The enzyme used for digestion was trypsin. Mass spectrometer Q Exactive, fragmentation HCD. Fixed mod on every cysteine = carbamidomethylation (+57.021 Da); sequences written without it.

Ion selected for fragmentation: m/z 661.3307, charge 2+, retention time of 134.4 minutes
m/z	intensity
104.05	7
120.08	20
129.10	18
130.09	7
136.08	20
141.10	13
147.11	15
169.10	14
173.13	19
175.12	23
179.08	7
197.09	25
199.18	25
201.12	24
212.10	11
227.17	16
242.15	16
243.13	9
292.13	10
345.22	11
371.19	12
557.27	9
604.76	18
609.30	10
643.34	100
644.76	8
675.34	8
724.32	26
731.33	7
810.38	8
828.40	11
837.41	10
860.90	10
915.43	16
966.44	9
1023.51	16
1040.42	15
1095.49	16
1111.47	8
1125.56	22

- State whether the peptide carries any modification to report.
  Yes (deamidation on N6).

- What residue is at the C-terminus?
  Arginine, written R.

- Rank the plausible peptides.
  - LLEELN(deam)SSPYR, probability 99%

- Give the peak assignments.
  - 175.12: y1
- 609.30: y5
- 724.32: y6
- 837.41: y7
- 966.44: y8
- 1095.49: y9
- 227.17: b2
- 199.18: a2
- 136.08: imm. Y

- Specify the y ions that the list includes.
  y1, y5, y6, y7, y8 and y9.